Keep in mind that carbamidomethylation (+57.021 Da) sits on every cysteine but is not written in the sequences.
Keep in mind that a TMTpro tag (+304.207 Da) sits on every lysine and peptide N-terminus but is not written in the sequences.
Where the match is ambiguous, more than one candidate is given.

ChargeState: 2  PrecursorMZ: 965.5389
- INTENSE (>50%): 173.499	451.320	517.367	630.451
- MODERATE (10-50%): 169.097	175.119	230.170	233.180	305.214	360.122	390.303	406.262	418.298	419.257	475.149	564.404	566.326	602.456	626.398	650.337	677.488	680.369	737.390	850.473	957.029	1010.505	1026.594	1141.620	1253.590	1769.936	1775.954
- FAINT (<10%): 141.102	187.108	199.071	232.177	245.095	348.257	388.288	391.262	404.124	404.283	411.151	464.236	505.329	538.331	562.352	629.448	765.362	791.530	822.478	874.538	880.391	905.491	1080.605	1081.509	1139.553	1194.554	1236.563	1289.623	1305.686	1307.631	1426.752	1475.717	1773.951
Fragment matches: 451.320 y(1) | 564.404 y(2) | 677.488 y(3) | 791.530 y(4) | 1080.605 y(6) | 419.257 b(1) | 566.326 b(2) | 680.369 b(3) | 737.390 b(4) | 850.473 b(5) | 1010.505 b(6) | 1139.553 b(7) | 1253.590 b(8) | 1236.563 b(8)-NH3 | 391.262 a(1) | 538.331 a(2) | 822.478 a(5) | 957.029 precursor-NH3++ | 404.124 internal CEN | 305.214 tag ion
Proposed peptide: NFNGLCENLLK
Estimated confidence: confident
Molecular formula: C73[13C]14H142N18[15N]4O24S
Share of listed intensity explained: 30%
Bonds covered: 10 of 10
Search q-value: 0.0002
Protein's organism: Rattus norvegicus
Precursor neutral mass: 1929.063 Da
Stretches of unproven order: none
Probable second peptide in the scan: TVGIDDLTGEPLIQR (2+), giving 175.119 y(1) | 505.329 b(2) | 562.352 b(3) | 626.398 y(5) | 905.491 b(6) | 1026.594 y(9) | 1141.620 y(10) | 1305.686 b(10) | 1426.752 y(13)

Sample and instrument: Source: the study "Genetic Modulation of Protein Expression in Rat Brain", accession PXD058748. Sample species: Rattus norvegicus. The sample: material: whole brain. The protease here was trypsin. The mass spectrometer used was Orbitrap Fusion, with HCD as the fragmentation method.